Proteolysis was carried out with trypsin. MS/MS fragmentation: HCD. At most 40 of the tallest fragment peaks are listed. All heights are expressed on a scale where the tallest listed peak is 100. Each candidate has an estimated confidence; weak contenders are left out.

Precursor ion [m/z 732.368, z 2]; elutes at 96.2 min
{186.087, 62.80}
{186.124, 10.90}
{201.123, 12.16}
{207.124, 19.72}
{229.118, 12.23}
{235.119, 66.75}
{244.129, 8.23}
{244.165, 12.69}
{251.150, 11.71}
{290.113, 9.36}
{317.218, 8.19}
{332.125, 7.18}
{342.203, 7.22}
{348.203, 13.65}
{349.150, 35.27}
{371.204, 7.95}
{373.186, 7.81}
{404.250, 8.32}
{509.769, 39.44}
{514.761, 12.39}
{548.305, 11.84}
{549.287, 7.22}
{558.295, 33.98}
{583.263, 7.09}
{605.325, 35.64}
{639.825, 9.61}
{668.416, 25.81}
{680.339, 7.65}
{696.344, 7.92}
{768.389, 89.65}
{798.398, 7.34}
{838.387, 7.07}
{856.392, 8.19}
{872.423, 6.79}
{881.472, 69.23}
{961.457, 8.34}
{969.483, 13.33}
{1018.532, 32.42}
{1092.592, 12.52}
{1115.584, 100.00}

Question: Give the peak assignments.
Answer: 317.22: y3 +GLK, 404.25: y4 +S, 548.31: y6 +GS, 605.33: y7 +G, 768.39: y8 +Y, 881.47: y9 +L, 1018.53: y10 +H, 509.77: y10^2, 1115.58: y11 +P, 558.30: y11^2, 639.83: y12^2 +Y, 186.09: b2 +NA, 349.15: b3 +Y, 583.26: b5 +PH, 696.34: b6 +L, 549.29: y11-H2O^2, 332.13: b3-NH3, 207.12: internal PH-CO, 235.12: internal PH, 251.15: internal HL, 348.20: internal PHL

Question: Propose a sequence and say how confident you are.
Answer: NAYPHLYGGSSGLK (confidence 0.99)

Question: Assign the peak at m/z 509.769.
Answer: m/z 509.769 corresponds to y10^2, i.e. the last 10 residues (HLYGGSSGLK), charge 2+.

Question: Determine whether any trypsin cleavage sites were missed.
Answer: No missed cleavages.